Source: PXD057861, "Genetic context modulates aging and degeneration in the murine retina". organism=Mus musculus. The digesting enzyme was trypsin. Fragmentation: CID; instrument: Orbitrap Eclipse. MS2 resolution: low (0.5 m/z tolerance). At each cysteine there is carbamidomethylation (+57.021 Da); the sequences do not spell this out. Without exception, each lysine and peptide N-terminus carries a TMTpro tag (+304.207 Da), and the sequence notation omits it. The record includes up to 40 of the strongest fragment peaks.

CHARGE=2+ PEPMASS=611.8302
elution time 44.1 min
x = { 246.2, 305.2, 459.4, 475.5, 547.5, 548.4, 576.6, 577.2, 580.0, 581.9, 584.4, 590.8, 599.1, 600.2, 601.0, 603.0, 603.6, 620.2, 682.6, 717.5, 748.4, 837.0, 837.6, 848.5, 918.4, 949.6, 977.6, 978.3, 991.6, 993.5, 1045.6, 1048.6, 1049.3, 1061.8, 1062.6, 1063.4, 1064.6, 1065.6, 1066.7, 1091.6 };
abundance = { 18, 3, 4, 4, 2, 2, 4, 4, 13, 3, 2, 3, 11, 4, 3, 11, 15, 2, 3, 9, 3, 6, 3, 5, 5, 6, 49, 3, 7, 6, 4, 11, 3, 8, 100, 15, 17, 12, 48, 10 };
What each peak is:
ion	m/z
y2	246.2
b2	475.5
precursor-H2O^2	603.0
b4	717.5
y6	748.4
b5	848.5
a6	949.6
b6	977.6
b7	1048.6
Candidate peptides:
- GLQNMEAR [0.99]
Elemental formula: C44[13C]7H88N14[15N]2O16S | Monoisotopic mass: 1221.6460 Da | Intensity explained: 26% | Bonds covered: 5 of 7 | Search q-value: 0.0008 | Organism: Mus musculus | Neutral mass: 1221.646 Da | Stretches of unproven order: G1-L2, Q3-N4